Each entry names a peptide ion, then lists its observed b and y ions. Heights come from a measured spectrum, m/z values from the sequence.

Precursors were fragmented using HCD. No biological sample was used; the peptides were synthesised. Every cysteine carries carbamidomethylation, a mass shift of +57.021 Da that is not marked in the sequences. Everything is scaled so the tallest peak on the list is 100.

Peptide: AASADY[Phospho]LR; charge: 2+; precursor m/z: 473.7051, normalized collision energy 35
143.081;40 "b2+"
175.119;27 "y1+"
230.114;8 "b3+"
288.203;11 "y2+"
323.633;3 "y4++"
359.152;8 "y5++"
402.668;2 "y6++"
531.233;48 "y3+"
646.260;100 "y4+"
717.297;63 "y5+"
804.329;93 "y6+"
875.366;7 "y7+"

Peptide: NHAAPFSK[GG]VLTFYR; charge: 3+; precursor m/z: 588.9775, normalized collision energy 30
175.119;8 "y1+"
246.122;2 "b5++"
252.109;24 "b2+"
323.146;17 "b3+"
338.182;5 "y2+"
394.183;43 "b4+"
484.241;3 "b8++"
485.251;17 "y3+"
520.798;6 "y7++"
533.775;4 "b9++"
564.314;6 "y8++"
586.298;57 "y4+"
590.317;2 "b10++"
637.848;2 "y9++"
638.305;23 "b6+"
686.375;20 "y10++"
699.382;100 "y5+"
721.893;4 "y11++"
725.337;12 "b7+"
757.412;2 "y12++"
798.451;52 "y6+"
967.474;4 "b8+"
1040.589;4 "y7+"
1127.621;7 "y8+"

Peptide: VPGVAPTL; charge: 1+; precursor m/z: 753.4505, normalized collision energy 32
197.128;10 "b2+"
233.150;20 "y2+"
254.150;75 "b3+"
330.202;100 "y3+"
353.218;28 "b4+"
401.239;39 "y4+"
424.255;73 "b5+"
521.308;5 "b6+"
622.356;6 "b7+"
654.382;37 "y7+"

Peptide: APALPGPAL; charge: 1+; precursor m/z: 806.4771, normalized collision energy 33
169.097;17 "b2+"
240.134;24 "b3+"
300.192;33 "y3+"
353.218;9 "b4+"
357.213;16 "y4+"
450.271;2 "b5+"
454.266;100 "y5+"
507.293;3 "b6+"
567.350;7 "y6+"
675.382;1 "b8+"

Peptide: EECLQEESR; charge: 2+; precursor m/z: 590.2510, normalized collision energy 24
175.119;5 "y1+"
259.092;16 "b2+"
262.151;25 "y2+"
324.651;1 "y5++"
381.193;2 "y6++"
391.194;30 "y3+"
419.123;14 "b3+"
461.208;44 "y7++"
520.236;79 "y4+"
525.730;4 "y8++"
532.207;4 "b4+"
648.295;100 "y5+"
660.266;3 "b5+"
761.379;43 "y6+"
789.308;1 "b6+"
918.351;1 "b7+"
921.409;40 "y7+"

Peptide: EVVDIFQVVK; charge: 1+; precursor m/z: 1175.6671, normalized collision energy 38
147.113;17 "y1+"
229.118;91 "b2+"
246.181;18 "y2+"
328.187;40 "b3+"
345.250;12 "y3+"
443.214;100 "b4+"
473.308;8 "y4+"
556.298;27 "b5+"
620.377;12 "y5+"
703.366;8 "b6+"
733.461;4 "y6+"
831.425;3 "b7+"

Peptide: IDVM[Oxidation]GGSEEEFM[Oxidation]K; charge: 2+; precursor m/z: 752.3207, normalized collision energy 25
147.113;8 "y1+"
229.118;24 "b2+"
294.148;11 "y2+"
328.187;29 "b3+"
441.217;15 "y3+"
475.222;27 "b4+"
532.244;4 "b5+"
570.259;9 "y4+"
588.731;36 "y10++"
638.265;65 "y11++"
695.779;7 "y12++"
699.302;10 "y5+"
805.340;1 "b8+"
828.344;10 "y6+"
915.376;12 "y7+"
934.382;3 "b9+"
972.398;20 "y8+"
1029.419;100 "y9+"
1063.425;4 "b10+"
1176.455;40 "y10+"
1210.493;2 "b11+"
1275.523;8 "y11+"
1357.529;2 "b12+"
1390.550;7 "y12+"

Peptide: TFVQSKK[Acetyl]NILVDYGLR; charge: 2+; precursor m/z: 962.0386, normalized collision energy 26
175.119;8 "y1+"
249.123;46 "b2+"
345.224;11 "y3+"
348.192;16 "b3+"
508.288;100 "y4+"
623.315;54 "y5+"
722.383;41 "y6+"
724.417;31 "y12++"
788.446;48 "y13++"
835.467;74 "y7+"
837.981;82 "y14++"
861.483;29 "b7+"
948.551;27 "y8+"
975.526;11 "b8+"
1062.594;71 "y9+"
1088.610;34 "b9+"
1201.694;11 "b10+"
1232.700;88 "y10+"
1300.762;30 "b11+"
1360.795;27 "y11+"
1415.789;37 "b12+"
1447.827;46 "y12+"
1575.885;14 "y13+"

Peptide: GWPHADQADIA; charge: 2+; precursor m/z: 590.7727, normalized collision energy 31
203.139;21 "y2+"
244.108;34 "b2+"
341.161;2 "b3+"
396.675;4 "b7++"
432.193;3 "b8++"
478.220;5 "b4+"
489.707;14 "b9++"
549.257;13 "b5+"
664.284;5 "b6+"
792.342;10 "b7+"
863.379;12 "b8+"
937.437;6 "y9+"
978.406;100 "b9+"
1091.490;2 "b10+"

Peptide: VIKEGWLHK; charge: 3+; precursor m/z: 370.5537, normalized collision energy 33
142.589;1 "y2++"
147.113;35 "y1+"
199.132;1 "y3++"
213.160;4 "b2+"
284.172;100 "y2+"
292.171;1 "y4++"
385.203;5 "y6++"
397.256;30 "y3+"
449.251;43 "y7++"
470.297;1 "b4+"
505.793;7 "y8++"
527.319;2 "b5+"
583.335;7 "y4+"
640.357;42 "y5+"
769.399;82 "y6+"
897.494;18 "y7+"

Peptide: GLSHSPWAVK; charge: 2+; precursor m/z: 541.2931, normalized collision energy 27
147.113;39 "y1+"
171.113;16 "b2+"
246.181;19 "y2+"
258.145;5 "b3+"
317.218;10 "y3+"
383.188;2 "b7++"
395.204;14 "b4+"
412.724;52 "y7++"
418.706;12 "b8++"
456.240;100 "y8++"
468.240;3 "b9++"
482.236;23 "b5+"
503.298;3 "y4+"
512.782;9 "y9++"
600.350;29 "y5+"
687.382;50 "y6+"
765.368;9 "b7+"
824.441;15 "y7+"
836.405;29 "b8+"
911.473;22 "y8+"
935.473;21 "b9+"

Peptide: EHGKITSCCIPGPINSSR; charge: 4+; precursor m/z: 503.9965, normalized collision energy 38
175.119;15 "y1+"
262.151;6 "y2+"
267.109;15 "b2+"
324.130;3 "b3+"
337.185;11 "y6++"
349.183;17 "y3+"
414.222;5 "y8++"
452.225;3 "b4+"
457.213;8 "b8++"
463.226;100 "y4+"
537.229;13 "b9++"
565.309;5 "b5+"
576.310;38 "y5+"
593.771;4 "b10++"
666.357;3 "b6+"
673.363;21 "y6+"
730.384;22 "y7+"
753.389;1 "b7+"
827.437;20 "y8+"
913.420;1 "b8+"
1073.450;4 "b9+"

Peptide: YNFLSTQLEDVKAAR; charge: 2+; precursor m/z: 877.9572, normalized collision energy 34
175.119;10 "y1+"
246.156;5 "y2+"
278.114;100 "b2+"
317.193;10 "y3+"
425.182;42 "b3+"
445.288;10 "y4+"
538.266;2 "b4+"
544.357;27 "y5+"
565.812;3 "y10++"
609.328;6 "y11++"
625.298;1 "b5+"
659.383;11 "y6+"
665.870;4 "y12++"
739.404;4 "y13++"
788.426;22 "y7+"
796.426;2 "y14++"
901.510;27 "y8+"
1029.569;17 "y9+"
1130.616;28 "y10+"
1217.648;69 "y11+"
1330.733;21 "y12+"
1477.801;7 "y13+"